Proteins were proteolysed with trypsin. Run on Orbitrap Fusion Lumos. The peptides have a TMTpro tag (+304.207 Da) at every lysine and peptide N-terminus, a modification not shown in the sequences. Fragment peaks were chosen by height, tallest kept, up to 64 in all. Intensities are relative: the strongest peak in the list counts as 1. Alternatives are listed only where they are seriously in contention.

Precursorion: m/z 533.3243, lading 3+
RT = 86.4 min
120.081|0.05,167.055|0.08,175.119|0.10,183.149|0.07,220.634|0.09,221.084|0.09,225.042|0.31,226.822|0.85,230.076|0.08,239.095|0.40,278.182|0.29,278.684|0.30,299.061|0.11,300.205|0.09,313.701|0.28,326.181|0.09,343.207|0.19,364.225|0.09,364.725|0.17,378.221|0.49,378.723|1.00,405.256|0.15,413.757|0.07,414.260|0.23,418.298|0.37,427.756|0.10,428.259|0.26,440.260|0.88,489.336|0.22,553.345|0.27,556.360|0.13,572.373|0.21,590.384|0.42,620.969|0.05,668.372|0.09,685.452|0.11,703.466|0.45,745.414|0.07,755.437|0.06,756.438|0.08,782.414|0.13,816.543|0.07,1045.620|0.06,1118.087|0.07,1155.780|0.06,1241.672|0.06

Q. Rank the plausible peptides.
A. LATLLNDIPPAR
Probability correct: 99%

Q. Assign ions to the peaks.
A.
y4: 440.260
b4: 703.466
b3: 590.384
b1: 418.298
y5: 553.345
b2: 489.336
b3-H2O: 572.373
y3: 343.207
y7: 782.414
b4-H2O: 685.452
y1: 175.119
y3-NH3: 326.181
y4++: 220.634
y6: 668.372
b5: 816.543
b7: 1045.620

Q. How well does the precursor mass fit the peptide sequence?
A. Calculated m/z: 533.3247; error: -0.8 ppm.